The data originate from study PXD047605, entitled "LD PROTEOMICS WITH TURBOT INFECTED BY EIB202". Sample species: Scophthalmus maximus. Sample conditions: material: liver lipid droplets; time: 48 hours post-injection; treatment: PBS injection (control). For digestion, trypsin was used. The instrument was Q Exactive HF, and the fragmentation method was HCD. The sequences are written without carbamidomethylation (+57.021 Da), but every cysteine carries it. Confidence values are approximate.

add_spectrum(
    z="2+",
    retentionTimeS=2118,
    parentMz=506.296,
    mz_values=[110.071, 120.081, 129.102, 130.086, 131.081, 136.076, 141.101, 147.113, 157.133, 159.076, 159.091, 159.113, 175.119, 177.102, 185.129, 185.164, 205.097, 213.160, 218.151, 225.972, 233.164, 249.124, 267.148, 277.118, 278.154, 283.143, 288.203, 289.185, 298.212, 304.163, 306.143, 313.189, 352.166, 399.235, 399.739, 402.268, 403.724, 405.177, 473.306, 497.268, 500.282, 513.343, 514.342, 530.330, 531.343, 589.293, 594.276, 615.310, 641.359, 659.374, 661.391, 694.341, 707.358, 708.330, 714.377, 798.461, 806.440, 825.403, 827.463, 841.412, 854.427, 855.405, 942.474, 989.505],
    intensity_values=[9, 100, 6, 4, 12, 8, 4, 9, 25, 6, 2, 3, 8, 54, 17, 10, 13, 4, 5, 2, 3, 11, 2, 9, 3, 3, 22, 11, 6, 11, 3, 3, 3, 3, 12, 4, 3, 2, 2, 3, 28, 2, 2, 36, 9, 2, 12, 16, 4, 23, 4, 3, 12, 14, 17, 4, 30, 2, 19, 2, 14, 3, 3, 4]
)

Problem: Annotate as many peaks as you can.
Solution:
y1 +R	175.119
y2 +I	288.203
y4 +PD	500.282
y5 +D	615.310
y6 +V	714.377
y7 +I	827.463
b2 +AI	185.129
b3 +I	298.212
a2	157.133

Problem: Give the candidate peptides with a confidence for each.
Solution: AIIVDPDIR, probability 99%
Probably mixed in: GFFEGAIAAK (2+), giving y1 147.113, b2 205.097, y2 218.151, y3 289.185, b3 352.166, y4 402.268, y5 473.306, y6 530.330, y7 659.374, y8 806.440